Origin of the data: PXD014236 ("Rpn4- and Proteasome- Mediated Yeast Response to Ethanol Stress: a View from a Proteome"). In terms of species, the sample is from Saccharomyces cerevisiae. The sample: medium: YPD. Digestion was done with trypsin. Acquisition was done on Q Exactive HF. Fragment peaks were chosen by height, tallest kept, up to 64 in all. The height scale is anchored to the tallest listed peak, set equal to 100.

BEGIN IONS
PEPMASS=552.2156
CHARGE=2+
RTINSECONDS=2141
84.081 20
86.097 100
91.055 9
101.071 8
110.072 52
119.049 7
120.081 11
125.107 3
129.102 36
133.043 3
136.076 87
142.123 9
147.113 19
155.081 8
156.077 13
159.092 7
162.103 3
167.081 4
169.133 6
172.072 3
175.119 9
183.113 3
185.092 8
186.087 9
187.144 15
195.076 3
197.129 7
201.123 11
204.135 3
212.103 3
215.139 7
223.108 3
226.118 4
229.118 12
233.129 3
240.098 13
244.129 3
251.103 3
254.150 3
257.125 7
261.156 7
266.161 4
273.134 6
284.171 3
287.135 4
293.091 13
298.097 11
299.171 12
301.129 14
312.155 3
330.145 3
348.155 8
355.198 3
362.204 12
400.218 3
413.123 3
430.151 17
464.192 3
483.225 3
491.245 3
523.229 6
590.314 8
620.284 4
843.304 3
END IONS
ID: YPSYYHC[+57.0215]N, very weak, 30%
Precursor neutral mass: 1102.417 Da
Peak assignments: 110.07 is Imm-H; 133.04 is Imm-C(cam); 136.08 is Imm-Y; 233.13 is a2; 293.09 is y2; 330.15 is b3-H2O; 348.16 is b3; 413.12 is y3-NH3; 430.15 is y3; 464.19 is internal-YYH; 843.30 is y6